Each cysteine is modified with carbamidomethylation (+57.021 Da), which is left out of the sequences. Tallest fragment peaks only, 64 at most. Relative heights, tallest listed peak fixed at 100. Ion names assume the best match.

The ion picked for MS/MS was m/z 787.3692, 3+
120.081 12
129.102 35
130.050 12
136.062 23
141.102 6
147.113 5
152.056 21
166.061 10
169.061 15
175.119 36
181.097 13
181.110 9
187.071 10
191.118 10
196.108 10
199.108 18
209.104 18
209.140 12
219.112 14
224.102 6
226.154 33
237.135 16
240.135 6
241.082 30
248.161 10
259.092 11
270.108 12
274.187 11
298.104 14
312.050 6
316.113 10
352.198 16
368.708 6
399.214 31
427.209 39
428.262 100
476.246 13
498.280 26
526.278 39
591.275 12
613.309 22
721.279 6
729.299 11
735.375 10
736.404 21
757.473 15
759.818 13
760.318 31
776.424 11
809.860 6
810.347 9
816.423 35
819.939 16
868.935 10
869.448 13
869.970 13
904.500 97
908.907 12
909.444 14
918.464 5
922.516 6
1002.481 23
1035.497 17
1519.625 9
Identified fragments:
  175.119 y1 +R
  274.187 y2 +V
  428.262 y4 +PG
  1002.481 y10
  219.112 b2 +FA
  427.209 b4 +AH
  526.278 b5 +V
  613.309 b6 +S
  736.404 y8-H3PO4
  368.708 y8-H3PO4++
  904.500 y10-H3PO4
  868.935 y18-H3PO4++
  908.907 y18-H2O++
  918.464 y19-H3PO4++
  1035.497 b11-H3PO4
  191.118 a2
  399.214 a4
  498.280 a5
  181.110 int(AH-CO)
  209.104 int(AH)
  209.140 int(HV-CO)
  226.154 int(PK)
  237.135 int(HV)
  240.135 int(APA)
  120.081 immonium F
Peptide: FAAHVSPAQGS[Phospho]PKPAPAAS[Phospho]PGVR
Confidence in the match: 0.99
Molecular formula: C98H156N30O34P2
Theoretical neutral mass: 2359.0875 Da
Cleavages seen: 8 of 22
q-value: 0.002
Protein: Transcription factor EB (Tfeb, Q9R210)
Location: 103-125
Measured neutral mass: 2359.086 Da
Residues the ladder does not order: F1-A2, A3-H4, P7-K13, P14-S19, P20-G21

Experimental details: Species: Mus musculus. Sample conditions: material: CD11b+ myeloid bone marrow cells; genotype: Ptpn11 D61G heterozygous; time: 2 h; medium: serum-free medium; extract: TiO2-enriched phosphopeptides. Protein digestion was performed with trypsin. Measurements were performed with Q Exactive as the instrument.